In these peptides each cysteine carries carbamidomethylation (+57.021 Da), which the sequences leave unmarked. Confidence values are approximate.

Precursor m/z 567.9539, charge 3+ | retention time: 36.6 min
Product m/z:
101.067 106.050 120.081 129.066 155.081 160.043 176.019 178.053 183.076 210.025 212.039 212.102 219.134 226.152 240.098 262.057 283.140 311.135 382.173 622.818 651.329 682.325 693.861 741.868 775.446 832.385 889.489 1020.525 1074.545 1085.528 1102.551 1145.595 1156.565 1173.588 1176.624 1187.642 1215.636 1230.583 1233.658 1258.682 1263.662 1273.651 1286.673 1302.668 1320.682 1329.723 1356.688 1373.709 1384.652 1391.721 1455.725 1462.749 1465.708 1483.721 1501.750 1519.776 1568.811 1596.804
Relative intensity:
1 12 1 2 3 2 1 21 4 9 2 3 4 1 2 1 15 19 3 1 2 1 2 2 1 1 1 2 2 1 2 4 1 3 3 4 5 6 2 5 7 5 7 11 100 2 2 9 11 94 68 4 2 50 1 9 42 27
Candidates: {"(pyro)-QAGAAGSRMNFRPGVLS": "99%"}
Molecular formula: C72H116N24O22S
Theoretical neutral mass: 1700.8417 Da
Share of listed intensity explained: 85%
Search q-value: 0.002
Taxon: Homo sapiens
Observed mass: 1700.840 Da
Peak labels: y12 1320.68 | y13 1391.72 | a15 1455.73 | b15 1483.72 | a16 1568.81 | b16 1596.80 | b4 311.14 | a4 283.14 | y1 106.05 | y12-H2O 1302.67 | b14 1384.65 | y15 1519.78 | y13-H2O 1373.71 | y11 1263.66 | b12 1230.58 | y2 219.13 | y14 1462.75 | b2 183.08 | a3 212.10 | b5 382.17 | a2 155.08 | y10 1176.62 | b3 240.10 | b15-H2O 1465.71 | internal AG 129.07 | y9 1020.53 | y8 889.49 | Imm-F 120.08 | b8 682.33 | y7 775.45

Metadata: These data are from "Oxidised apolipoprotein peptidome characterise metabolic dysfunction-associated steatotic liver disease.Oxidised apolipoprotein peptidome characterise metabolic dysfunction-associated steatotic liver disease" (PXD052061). Species of origin: Homo sapiens. Recorded for this sample: material: serum. Proteolytic digestion was not part of the sample preparation. The instrument used was Q Exactive.